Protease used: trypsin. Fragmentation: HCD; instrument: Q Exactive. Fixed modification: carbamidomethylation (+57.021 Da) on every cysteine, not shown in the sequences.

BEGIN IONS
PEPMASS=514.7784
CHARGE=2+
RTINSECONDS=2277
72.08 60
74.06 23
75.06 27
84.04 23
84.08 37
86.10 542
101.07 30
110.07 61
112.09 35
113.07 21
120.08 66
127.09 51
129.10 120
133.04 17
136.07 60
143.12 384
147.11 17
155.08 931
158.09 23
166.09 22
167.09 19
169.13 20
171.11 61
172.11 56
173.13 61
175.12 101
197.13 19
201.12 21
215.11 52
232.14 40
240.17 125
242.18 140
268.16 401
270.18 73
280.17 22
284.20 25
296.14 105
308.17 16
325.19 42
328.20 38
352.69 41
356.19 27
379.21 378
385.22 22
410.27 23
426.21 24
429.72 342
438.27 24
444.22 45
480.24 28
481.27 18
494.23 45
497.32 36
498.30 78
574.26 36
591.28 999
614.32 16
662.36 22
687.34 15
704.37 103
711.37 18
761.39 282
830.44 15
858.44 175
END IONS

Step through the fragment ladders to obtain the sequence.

Neutral mass 1027.542 Da (precursor m/z 514.7784, 2+).

y ions, from the C-terminus, starting at water plus a proton (19.018):
y1 166.09: +147.07 = F
y3 379.21: +213.12 = perhaps G + R, or N + V (order unknown)
y4 494.23: +115.02 = D
y5 591.28: +97.05 = P
y6 704.37: +113.09 = L/I
y7 761.39: +57.02 = G
y8 858.44: +97.05 = P
Remainder from the last y ion to MH+: 170.11 = perhaps A + V, or G + L/I (order unknown)

The b series goes from the N-terminus, and its starting value is a proton (1.007):
b2 171.11: +170.10 = perhaps A + V, or G + L/I (order unknown)
b3 268.16: +97.05 = P
b4 325.19: +57.03 = G
b5 438.27: +113.08 = L/I

So far the sequence reads [170.10]PGLPD[213.12]F, with masses in place of the unread parts. I and L are not distinguished.

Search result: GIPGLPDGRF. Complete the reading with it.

Gap 170.10 -> GI (170.106)
Gap 213.12 -> GR (213.123)
The peptide's calculated mass is 1027.545 Da.

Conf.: 99%
Ions assigned:
| m/z | ion |
|---|---|
| 86.10 | imm L/I |
| 112.09 | imm R-NH3 |
| 120.08 | imm F |
| 127.09 | internal PG-CO |
| 143.12 | a2 |
| 155.08 | internal PG |
| 166.09 | y1 |
| 171.11 | b2 |
| 240.17 | a3 |
| 268.16 | b3 |
| 296.14 | y5++ |
| 325.19 | b4 |
| 352.69 | y6++ |
| 379.21 | y3 |
| 410.27 | a5 |
| 426.21 | internal PDGR |
| 429.72 | y8++ |
| 438.27 | b5 |
| 480.24 | internal PGLPD |
| 494.23 | y4 |
| 574.26 | y5-NH3 |
| 591.28 | y5 |
| 687.34 | y6-NH3 |
| 704.37 | y6 |
| 761.39 | y7 |
| 858.44 | y8 |